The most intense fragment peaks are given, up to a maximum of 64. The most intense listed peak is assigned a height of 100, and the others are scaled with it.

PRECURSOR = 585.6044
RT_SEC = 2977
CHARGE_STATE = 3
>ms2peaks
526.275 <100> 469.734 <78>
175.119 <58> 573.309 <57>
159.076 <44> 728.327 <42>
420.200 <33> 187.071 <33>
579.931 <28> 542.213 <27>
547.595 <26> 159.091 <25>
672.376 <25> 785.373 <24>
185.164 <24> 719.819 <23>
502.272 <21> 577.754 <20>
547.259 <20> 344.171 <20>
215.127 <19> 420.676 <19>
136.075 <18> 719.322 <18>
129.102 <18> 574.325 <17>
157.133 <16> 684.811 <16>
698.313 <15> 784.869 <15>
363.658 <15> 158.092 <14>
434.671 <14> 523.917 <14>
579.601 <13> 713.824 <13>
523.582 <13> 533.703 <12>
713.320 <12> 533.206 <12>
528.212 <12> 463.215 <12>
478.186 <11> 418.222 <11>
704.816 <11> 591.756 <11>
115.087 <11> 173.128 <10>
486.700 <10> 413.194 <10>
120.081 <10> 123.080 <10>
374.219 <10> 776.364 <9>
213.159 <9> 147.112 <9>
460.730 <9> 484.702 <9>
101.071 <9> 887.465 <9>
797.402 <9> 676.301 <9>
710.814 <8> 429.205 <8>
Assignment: DALSSVQESQVAQQAR with a potassium ion in place of a proton (+37.956 Da); the site is not settled - 90%
Measured neutral mass: 1753.791 Da
Fragment ions: [(175.119, "y1"), (374.219, "y3"), (502.272, "y4"), (573.309, "y5"), (672.376, "y6"), (887.465, "y8"), (591.756, "y10++"), (684.811, "y12++"), (728.327, "y13++"), (784.869, "y14++"), (523.582, "y14+++"), (547.259, "y15+++"), (187.071, "b2"), (158.092, "y1-NH3"), (676.301, "y12-NH3++"), (719.322, "y13-H2O++"), (719.819, "y13-NH3++"), (776.364, "y14-NH3++"), (159.076, "a2"), (579.601, "precursor-H2O+++"), (579.931, "precursor-NH3+++"), (101.071, "imm(Q)"), (523.917, "y14+++ isotope"), (547.595, "y15+++ isotope"), (785.373, "y14++ isotope")]

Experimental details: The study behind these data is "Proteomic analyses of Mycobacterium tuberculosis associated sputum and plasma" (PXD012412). Species listed for the study: Mycobacterium tuberculosis and Homo sapiens. Sample conditions: material: blood plasma; extract: FASP tryptic digest. The proteins were cleaved with trypsin. Precursors were fragmented using HCD; instrument: Q Exactive.